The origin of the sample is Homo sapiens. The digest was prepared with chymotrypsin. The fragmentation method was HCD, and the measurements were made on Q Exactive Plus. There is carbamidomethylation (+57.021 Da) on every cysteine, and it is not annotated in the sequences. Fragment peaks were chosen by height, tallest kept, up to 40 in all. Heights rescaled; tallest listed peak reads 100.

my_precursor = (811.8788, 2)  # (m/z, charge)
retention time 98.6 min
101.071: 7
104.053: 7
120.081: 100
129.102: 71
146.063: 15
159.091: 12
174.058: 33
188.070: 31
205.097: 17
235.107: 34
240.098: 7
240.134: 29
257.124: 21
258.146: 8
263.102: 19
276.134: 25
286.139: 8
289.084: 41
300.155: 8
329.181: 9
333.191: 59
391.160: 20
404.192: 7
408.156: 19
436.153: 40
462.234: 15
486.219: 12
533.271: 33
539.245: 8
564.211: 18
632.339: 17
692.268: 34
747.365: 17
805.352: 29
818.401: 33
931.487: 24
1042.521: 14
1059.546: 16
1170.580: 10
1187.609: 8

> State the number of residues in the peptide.
Number of residues: 13.

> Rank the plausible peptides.
- (ac)-MDFQQLADVAEKW: 99%

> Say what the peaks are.
101.071 = Q immonium, 104.053 = M immonium, 120.081 = F immonium, 146.063 = a1, 159.091 = W immonium, 174.058 = b1, 205.097 = y1, 235.107 = int(DF-CO), 240.134 = int(EK-H2O), 257.124 = int(QQ), 258.146 = int(EK), 263.102 = int(DF), 276.134 = int(FQ), 286.139 = int(ADV), 289.084 = b2, 300.155 = int(LAD), 329.181 = int(AEK), 333.191 = y2, 391.160 = int(DFQ), 404.192 = int(FQQ), 408.156 = a3, 436.153 = b3, 462.234 = y3, 533.271 = y4, 564.211 = b4, 632.339 = y5, 692.268 = b5, 747.365 = y6, 805.352 = b6, 818.401 = y7, 931.487 = y8, 1042.521 = y9-NH3, 1059.546 = y9, 1170.580 = y10-NH3, 1187.609 = y10

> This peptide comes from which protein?
Maturin (MTURN, Q8N3F0), residues 1 to 13.

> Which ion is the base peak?
The m/z 120.081 peak is F immonium, meaning the immonium ion of phenylalanine.